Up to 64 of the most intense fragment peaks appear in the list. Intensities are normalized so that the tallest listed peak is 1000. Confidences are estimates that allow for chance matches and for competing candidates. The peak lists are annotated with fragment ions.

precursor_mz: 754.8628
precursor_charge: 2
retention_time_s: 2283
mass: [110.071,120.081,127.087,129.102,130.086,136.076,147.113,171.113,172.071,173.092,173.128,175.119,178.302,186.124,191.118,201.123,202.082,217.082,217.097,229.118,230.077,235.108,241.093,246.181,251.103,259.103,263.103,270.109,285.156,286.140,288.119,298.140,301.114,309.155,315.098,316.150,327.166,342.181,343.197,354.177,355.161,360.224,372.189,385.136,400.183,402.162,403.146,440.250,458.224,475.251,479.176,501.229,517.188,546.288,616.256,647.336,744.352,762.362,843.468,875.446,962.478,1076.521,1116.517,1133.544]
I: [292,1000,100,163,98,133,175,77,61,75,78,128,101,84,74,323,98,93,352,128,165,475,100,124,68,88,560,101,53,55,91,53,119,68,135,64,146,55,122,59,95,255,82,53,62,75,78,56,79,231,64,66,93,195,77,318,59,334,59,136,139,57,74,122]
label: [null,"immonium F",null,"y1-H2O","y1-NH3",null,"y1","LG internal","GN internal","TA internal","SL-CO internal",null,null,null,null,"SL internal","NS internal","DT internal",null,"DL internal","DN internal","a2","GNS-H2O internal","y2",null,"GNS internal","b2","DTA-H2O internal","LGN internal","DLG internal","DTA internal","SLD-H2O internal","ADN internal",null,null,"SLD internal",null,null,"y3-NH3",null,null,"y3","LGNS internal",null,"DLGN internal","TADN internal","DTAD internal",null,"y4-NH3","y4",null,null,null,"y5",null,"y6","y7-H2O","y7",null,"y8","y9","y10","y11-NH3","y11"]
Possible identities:
1. FDLGNSLDTADNVK | firm, 99%
PTMs: none
Elemental formula: C64H101N17O25
Error: -2.9 ppm
Explained intensity: 74%
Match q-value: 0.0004
Measured neutral mass: 1507.711 Da
Stretches of unproven order: F1-D2

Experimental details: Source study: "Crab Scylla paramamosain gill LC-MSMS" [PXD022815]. The sample was prepared from Scylla paramamosain. Cleavage enzyme: trypsin. Fragmentation by HCD; spectra measured on Orbitrap Fusion Lumos.